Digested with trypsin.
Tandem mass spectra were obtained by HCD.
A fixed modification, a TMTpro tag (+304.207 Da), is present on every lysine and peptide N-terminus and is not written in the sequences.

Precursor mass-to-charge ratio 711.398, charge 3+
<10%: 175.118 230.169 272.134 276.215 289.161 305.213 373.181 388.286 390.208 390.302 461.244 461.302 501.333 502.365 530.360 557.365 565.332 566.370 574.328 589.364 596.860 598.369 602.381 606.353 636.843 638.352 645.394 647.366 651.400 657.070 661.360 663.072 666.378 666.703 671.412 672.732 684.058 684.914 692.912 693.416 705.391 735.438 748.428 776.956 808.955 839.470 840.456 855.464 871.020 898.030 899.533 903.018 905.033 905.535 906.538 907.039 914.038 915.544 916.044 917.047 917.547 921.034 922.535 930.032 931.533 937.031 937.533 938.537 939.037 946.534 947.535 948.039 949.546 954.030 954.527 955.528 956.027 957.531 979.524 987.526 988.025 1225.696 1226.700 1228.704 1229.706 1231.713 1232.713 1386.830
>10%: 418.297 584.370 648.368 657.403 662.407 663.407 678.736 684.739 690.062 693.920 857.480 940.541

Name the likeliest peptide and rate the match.
LM(+15.99)T(+79.97)PKPVSIATNR
ID confidence: near certain

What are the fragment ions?
y1 (175.118), y2 (289.161), y3 (390.208), y4 (461.244), y5 (574.328), y6 (661.360), y8 (857.480), y9²⁺ (645.394), y10 (1386.830), y10²⁺ (693.920), b1 (418.297), b2 (565.332), b5²⁺ (638.352), y2-NH3 (272.134), y3-NH3 (373.181), y8-H2O (839.470), y8-NH3 (840.456), y10-H2O²⁺ (684.914), y11-H3PO4²⁺ (735.438), y12-H3PO4²⁺ (808.955), b2-CH4SO (501.333), b3-H3PO4 (648.368), b5-H3PO4²⁺ (589.364), a1 (390.302), precursor-H3PO4³⁺ (678.736), precursor-CH4SO³⁺ (690.062), precursor-H2O³⁺ (705.391), cleaved tag (305.213)

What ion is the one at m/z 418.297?
m/z 418.297 is identified as b1, representing the first residue (L), charge 1+.

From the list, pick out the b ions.
b1, b2 and b5.

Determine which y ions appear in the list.
y1, y2, y3, y4, y5, y6, y8, y9 and y10.